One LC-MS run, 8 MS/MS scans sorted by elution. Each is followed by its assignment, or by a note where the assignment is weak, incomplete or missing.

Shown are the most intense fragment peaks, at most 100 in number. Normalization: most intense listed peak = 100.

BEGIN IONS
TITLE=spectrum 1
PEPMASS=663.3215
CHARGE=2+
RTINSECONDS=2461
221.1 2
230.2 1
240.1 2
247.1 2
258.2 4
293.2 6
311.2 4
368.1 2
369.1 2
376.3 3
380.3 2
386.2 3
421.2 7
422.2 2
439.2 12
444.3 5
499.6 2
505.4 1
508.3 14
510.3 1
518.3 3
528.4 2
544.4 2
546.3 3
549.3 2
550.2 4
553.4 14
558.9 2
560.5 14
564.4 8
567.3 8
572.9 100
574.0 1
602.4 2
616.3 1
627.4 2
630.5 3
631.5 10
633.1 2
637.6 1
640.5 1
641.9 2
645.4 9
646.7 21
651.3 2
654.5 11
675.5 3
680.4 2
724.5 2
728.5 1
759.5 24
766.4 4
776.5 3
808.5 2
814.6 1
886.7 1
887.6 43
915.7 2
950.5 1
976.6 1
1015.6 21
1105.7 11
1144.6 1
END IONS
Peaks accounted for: 311.2 y2; 439.2 y3; 567.3 y4; 680.4 y5; 518.3 b2; 759.5 b4; 887.6 b5; 1015.6 b6; 1144.6 b7; 293.2 y2-H2O; 421.2 y3-H2O; 550.2 y4-NH3; 654.5 precursor-H2O 2+
Candidate peptides:
1) (+229.16)-C(+57.02)QQLQQEY [0.99]
Backbone bonds with an ion: 6 of 7
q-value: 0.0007
Taxon: Homo sapiens
Neutral mass: 1324.628 Da
Cleavage: one end was not made by the enzyme

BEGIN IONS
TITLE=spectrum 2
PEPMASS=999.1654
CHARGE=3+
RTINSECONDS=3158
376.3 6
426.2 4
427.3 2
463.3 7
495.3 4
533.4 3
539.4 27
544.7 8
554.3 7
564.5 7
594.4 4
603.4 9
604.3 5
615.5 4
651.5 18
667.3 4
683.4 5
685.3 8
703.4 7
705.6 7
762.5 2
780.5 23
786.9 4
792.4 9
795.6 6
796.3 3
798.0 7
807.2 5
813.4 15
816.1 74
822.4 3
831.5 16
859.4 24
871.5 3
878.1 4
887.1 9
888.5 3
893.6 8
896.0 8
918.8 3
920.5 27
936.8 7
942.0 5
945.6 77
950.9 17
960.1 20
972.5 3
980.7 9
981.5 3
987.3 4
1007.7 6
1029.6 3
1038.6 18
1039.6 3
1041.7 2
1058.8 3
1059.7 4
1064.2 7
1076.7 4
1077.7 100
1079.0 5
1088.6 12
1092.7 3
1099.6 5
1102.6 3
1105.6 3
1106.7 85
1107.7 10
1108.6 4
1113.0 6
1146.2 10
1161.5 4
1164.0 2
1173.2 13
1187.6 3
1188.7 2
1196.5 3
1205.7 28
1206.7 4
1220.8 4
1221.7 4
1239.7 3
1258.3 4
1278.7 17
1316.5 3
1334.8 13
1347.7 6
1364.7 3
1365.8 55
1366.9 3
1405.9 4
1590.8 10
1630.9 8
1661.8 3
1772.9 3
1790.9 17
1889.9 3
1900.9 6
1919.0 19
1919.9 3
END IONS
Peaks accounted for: 376.3 y1; 463.3 y2; 564.5 y3; 651.5 y4; 780.5 y5; 893.6 y6; 980.7 y7; 1077.7 y8; 539.4 y8 2+; 1205.7 y9; 603.4 y9 2+; 1334.8 y10; 1405.9 y11; 1630.9 y13; 816.1 y13 2+; 859.4 y14 2+; 1889.9 y16; 945.6 y16 2+; 1038.6 y18 2+; 1102.6 y19 2+; 1146.2 y20 2+; 533.4 b3; 705.6 b5; 792.4 b6; 920.5 b7; 1007.7 b8; 1106.7 b9; 1221.7 b10; 1278.7 b11; 1365.8 b12; 683.4 b12 2+; 1590.8 b14; 1661.8 b15; 831.5 b15 2+; 1790.9 b16; 896.0 b16 2+; 1919.0 b17; 960.1 b17 2+; 1173.2 b21 2+; 762.5 y5-H2O; 1059.7 y8-H2O; 1088.6 b9-H2O; 1347.7 b12-H2O; 1772.9 b16-H2O; 887.1 b16-H2O 2+; 950.9 b17-H2O 2+; 1099.6 b20-H2O 2+; 1107.7 b9 M+1; 1206.7 y9 M+1; 1366.9 b12 M+1; 1919.9 b17 M+1
Candidate peptides:
1) (+229.16)-DTSATSQSVN(+0.98)GSPQAEQPSLESTSK(+229.16) [0.95]
Backbone bonds with an ion: 20 of 24
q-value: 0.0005
Taxon: Homo sapiens
Neutral mass: 2994.474 Da

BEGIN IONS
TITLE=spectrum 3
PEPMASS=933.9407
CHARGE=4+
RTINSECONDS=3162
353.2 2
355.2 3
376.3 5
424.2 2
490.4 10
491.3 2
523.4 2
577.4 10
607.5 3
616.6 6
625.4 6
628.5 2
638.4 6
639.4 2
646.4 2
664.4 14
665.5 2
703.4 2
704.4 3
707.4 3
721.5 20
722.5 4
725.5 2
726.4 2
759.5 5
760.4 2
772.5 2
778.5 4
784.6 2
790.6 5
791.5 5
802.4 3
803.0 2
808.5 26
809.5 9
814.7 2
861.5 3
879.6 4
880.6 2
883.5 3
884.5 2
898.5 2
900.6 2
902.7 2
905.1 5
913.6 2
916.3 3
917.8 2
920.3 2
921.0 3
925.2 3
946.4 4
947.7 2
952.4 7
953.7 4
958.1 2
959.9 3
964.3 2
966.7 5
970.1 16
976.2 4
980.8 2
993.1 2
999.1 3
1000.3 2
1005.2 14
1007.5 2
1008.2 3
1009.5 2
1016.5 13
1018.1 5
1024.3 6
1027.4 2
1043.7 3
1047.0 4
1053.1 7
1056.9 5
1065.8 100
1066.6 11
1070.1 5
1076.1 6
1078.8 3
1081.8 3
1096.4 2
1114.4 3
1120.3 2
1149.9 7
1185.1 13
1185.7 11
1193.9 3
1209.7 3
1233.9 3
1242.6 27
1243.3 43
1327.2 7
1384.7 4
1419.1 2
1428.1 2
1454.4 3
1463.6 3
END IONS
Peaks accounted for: 376.3 y1; 490.4 y2; 577.4 y3; 664.4 y4; 721.5 y5; 808.5 y6; 879.6 y7; 625.4 y11 2+; 1065.8 b21 2+; 1185.1 b24 2+; 703.4 y5-H2O; 704.4 y5-NH3; 861.5 y7-H2O; 491.3 y2 M+1; 665.5 y4 M+1; 722.5 y5 M+1; 809.5 y6 M+1; 880.6 y7 M+1
Candidate peptides:
1) (+229.16)-AGSSASSPPSASSS(+79.97)PHPSAAVPAADPADSASGSSNK(+229.16) [0.30]
2) (+229.16)-AGSSASS(+79.97)PPSASSSPHPSAAVPAADPADSASGSSNK(+229.16) [0.25]
3) (+229.16)-AGSSASSPPSASSSPHPS(+79.97)AAVPAADPADSASGSSNK(+229.16) [0.10]
4) (+229.16)-AGSSASSPPSASS(+79.97)SPHPSAAVPAADPADSASGSSNK(+229.16) [0.05]
5) another sequence or form [0.30]
Neutral mass: 3731.734 Da

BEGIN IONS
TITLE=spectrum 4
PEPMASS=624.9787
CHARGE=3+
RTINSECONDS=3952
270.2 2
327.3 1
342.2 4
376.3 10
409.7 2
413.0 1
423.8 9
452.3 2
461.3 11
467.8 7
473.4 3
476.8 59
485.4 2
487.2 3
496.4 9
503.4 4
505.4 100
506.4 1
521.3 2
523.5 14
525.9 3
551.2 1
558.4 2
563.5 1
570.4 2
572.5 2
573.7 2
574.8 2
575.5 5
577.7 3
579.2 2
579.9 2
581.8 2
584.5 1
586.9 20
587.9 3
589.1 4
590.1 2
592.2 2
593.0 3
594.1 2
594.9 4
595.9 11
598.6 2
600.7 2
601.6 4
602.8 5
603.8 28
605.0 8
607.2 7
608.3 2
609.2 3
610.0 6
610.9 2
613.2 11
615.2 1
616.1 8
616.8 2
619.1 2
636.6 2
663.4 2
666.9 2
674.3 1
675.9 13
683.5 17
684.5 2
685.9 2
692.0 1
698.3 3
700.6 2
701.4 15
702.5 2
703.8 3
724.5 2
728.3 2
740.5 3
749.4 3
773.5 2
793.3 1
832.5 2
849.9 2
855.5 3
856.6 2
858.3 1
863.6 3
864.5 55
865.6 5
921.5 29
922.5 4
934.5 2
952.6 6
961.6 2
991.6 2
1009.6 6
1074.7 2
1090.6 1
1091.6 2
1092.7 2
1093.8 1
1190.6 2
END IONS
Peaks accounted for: 376.3 y1; 523.5 y2; 683.5 y3; 855.5 y5; 952.6 y6; 476.8 y6 2+; 1009.6 y7; 503.4 b3; 701.4 b5; 864.5 b6; 921.5 b7; 461.3 b7 2+; 595.9 b10 2+; 675.9 b11 2+; 749.4 b12 2+; 485.4 b3-H2O; 423.8 b6-H2O 2+; 666.9 b11-H2O 2+; 505.4 y7 2+ or y2-H2O; 586.9 y8 2+ or b10-H2O 2+; 684.5 y3 M+1; 702.5 b5 M+1; 865.6 b6 M+1; 922.5 b7 M+1
Candidate peptides:
1) (+229.16)-GTDPTYGPN(+0.98)GC(+57.02)FK(+229.16) [0.95]
Backbone bonds with an ion: 8 of 12
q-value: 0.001
Taxon: Homo sapiens
Neutral mass: 1871.914 Da

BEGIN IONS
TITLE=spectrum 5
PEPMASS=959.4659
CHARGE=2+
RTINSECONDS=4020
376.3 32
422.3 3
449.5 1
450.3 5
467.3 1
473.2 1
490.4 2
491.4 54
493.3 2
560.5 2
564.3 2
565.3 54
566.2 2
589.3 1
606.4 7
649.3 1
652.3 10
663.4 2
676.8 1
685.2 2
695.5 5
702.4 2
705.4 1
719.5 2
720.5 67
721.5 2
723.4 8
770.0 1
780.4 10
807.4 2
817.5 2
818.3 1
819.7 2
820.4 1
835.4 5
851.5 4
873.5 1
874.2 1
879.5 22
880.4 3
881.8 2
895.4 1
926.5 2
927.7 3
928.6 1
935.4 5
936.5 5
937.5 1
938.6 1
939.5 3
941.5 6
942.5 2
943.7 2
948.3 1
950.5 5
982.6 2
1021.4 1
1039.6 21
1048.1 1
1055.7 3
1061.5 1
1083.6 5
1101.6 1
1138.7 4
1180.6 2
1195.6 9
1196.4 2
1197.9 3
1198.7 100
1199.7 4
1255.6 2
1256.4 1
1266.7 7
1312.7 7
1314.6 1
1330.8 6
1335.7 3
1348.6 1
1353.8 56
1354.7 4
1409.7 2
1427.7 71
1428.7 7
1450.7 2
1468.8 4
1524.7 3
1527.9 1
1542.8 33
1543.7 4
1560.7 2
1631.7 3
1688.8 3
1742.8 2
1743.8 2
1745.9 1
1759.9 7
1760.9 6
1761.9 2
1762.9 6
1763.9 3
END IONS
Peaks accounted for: 376.3 y1; 491.4 y2; 606.4 y3; 663.4 y4; 720.5 y5; 835.4 y6; 982.6 y7; 1039.6 y8; 1138.7 y9; 1195.6 y10; 1266.7 y11; 1353.8 y12; 1468.8 y13; 1631.7 y14; 450.3 b2; 565.3 b3; 652.3 b4; 723.4 b5; 780.4 b6; 879.5 b7; 936.5 b8; 1083.6 b9; 1198.7 b10; 1255.6 b11; 1312.7 b12; 1427.7 b13; 1542.8 b14; 817.5 y6-H2O; 1335.7 y12-H2O; 1450.7 y13-H2O; 1180.6 b10-H2O; 1409.7 b13-H2O; 1524.7 b14-H2O; 422.3 a2; 695.5 a5; 851.5 a7; 1055.7 a9; 950.5 precursor-H2O 2+; 566.2 b3 M+1; 721.5 y5 M+1; 818.3 y6-H2O M+1; 880.4 b7 M+1; 937.5 b8 M+1; 1199.7 b10 M+1; 1256.4 b11 M+1; 1354.7 y12 M+1; 1428.7 b13 M+1; 1543.7 b14 M+1
Candidate peptides:
1) (+229.16)-GYDSAGVGFDGGN(+0.98)DK(+229.16) [0.99]
Backbone bonds with an ion: 14 of 14
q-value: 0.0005
Taxon: Homo sapiens
Neutral mass: 1916.917 Da

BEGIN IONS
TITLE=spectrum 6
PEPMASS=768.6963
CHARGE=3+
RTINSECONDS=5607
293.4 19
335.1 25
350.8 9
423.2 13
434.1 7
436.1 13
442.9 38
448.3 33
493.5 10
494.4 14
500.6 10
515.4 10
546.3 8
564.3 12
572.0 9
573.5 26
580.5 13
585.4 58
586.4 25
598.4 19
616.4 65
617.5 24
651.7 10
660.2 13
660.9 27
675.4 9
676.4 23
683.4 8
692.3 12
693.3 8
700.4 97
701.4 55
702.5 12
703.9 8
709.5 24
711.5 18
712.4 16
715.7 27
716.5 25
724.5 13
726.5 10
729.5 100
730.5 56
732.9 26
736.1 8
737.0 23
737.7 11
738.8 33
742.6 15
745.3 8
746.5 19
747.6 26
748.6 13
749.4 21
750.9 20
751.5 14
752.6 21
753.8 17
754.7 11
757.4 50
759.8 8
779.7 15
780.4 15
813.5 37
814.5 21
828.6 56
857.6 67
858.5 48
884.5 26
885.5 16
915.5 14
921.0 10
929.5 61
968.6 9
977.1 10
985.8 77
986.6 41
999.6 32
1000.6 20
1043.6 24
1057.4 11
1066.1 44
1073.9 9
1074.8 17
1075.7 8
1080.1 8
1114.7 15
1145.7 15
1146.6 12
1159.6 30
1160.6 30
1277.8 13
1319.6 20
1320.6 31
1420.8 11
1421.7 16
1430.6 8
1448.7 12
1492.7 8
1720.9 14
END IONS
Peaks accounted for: 335.1 y2; 448.3 y3; 585.4 y4; 293.4 y4 2+; 700.4 y5; 350.8 y5 2+; 813.5 y6; 884.5 y7; 442.9 y7 2+; 999.6 y8; 500.6 y8 2+; 1159.6 y9; 580.5 y9 2+; 1319.6 y10; 660.2 y10 2+; 724.5 y11 2+; 515.4 b3; 616.4 b4; 729.5 b5; 857.6 b6; 1145.7 b8; 573.5 b8 2+; 1420.8 b10; 746.5 b11 2+; 985.8 b15 2+; 683.4 y5-NH3; 598.4 b4-H2O; 968.6 b7-NH3; 586.4 y4 M+1; 617.5 b4 M+1; 701.4 y5 M+1; 730.5 b5 M+1; 814.5 y6 M+1; 858.5 b6 M+1; 885.5 y7 M+1; 1000.6 y8 M+1; 1146.6 b8 M+1
Candidate peptides:
1) (+229.16)-S(+27.99)LGTIQQC(+57.02)C(+57.02)DAIDHLC(+57.02)R [0.75]
2) (+229.16)-SLGT(+27.99)IQQC(+57.02)C(+57.02)DAIDHLC(+57.02)R [0.10]
3) another sequence or form [0.15]
Taxon: Homo sapiens
Neutral mass: 2303.067 Da

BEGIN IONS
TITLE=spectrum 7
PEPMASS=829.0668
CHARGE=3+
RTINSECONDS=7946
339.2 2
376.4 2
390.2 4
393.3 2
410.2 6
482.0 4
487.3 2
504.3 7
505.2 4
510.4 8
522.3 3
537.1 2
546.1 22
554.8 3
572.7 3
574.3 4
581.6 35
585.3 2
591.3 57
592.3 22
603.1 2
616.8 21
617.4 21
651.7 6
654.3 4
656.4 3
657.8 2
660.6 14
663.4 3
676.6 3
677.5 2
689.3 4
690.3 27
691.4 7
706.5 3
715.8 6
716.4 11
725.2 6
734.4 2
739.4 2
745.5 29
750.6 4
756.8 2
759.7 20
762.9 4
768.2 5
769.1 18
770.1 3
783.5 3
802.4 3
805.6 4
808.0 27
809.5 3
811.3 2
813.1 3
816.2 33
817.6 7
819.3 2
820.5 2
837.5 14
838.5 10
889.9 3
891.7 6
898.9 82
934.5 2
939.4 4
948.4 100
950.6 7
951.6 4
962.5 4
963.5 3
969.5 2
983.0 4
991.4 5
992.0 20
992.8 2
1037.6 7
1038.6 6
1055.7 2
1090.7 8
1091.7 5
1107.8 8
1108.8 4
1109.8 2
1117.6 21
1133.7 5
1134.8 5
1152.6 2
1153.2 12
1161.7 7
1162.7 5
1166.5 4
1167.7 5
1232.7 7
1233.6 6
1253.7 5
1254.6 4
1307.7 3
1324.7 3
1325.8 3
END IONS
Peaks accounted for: 390.2 y3; 591.3 y5; 690.3 y6; 837.5 y7; 950.6 y8; 1037.6 y9; 1166.5 y10; 1253.7 y11; 1324.7 y12; 393.3 b1; 522.3 b2; 706.5 b4; 962.5 b7; 1090.7 b9; 546.1 b9 2+; 1161.7 b10; 581.6 b10 2+; 1232.7 b11; 616.8 b11 2+; 660.6 b12 2+; 898.9 b16 2+; 948.4 b17 2+; 745.5 b5-H2O; 759.7 b14-H2O 2+; 816.2 b15-H2O 2+; 592.3 y5 M+1; 691.4 y6 M+1; 838.5 y7 M+1; 951.6 y8 M+1; 963.5 b7 M+1; 1038.6 y9 M+1; 1091.7 b9 M+1; 1162.7 b10 M+1; 1233.6 b11 M+1; 1254.6 y11 M+1
Candidate peptides:
1) (+229.16)-YT(+27.99)PSGQAGAAASESLFVSNHAY [0.70]
2) (+229.16)-YTPS(+27.99)GQAGAAASESLFVSNHAY [0.15]
Taxon: Homo sapiens
Neutral mass: 2484.179 Da

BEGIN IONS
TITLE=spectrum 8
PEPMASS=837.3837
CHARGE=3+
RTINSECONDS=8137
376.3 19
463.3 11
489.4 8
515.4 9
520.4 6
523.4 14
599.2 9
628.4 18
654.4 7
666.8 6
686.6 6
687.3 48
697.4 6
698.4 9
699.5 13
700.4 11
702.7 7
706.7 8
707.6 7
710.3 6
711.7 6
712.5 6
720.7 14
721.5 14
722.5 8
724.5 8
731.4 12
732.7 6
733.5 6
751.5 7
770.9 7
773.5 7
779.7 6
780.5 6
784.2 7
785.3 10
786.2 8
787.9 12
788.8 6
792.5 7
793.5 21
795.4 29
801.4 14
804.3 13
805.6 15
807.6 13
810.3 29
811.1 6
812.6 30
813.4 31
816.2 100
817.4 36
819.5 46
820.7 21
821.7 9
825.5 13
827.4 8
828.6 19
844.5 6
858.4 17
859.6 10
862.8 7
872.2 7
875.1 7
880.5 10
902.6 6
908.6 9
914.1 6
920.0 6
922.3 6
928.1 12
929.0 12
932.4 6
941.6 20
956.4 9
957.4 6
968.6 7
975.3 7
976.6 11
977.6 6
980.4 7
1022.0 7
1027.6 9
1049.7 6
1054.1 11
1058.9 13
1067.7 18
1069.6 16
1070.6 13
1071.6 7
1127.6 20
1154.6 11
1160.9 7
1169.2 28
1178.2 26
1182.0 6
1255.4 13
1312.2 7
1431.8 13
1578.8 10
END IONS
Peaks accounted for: 698.4 y5; 795.4 y6; 932.4 y7; 785.3 y12 2+; 515.4 b3; 628.4 b4; 812.6 b6; 941.6 b7; 1431.8 b11; 1578.8 b12; 858.4 b13 2+; 980.4 b15 2+; 1127.6 b17 2+; 1178.2 b18 2+; 1169.2 b18-H2O 2+; 1054.1 b16 2+ or y17-H2O 2+
Candidate peptides:
1) (+229.16)-VGELPSETC(+57.02)NDFHPM(+15.99)FFTH [0.99]
Backbone bonds with an ion: 11 of 18
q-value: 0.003
Taxon: Homo sapiens
Neutral mass: 2509.129 Da
Cleavage: one end was not made by the enzyme

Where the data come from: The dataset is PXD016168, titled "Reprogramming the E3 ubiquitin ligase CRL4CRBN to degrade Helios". The sample comes from Homo sapiens. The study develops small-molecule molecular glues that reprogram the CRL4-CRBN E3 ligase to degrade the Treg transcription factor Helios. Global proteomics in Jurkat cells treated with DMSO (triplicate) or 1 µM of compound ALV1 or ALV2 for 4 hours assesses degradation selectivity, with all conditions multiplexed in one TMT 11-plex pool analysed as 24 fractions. Digestion: trypsin. Instrument: Orbitrap Fusion Lumos, CID. Fragments were measured at unit resolution, so match them within 0.5 m/z.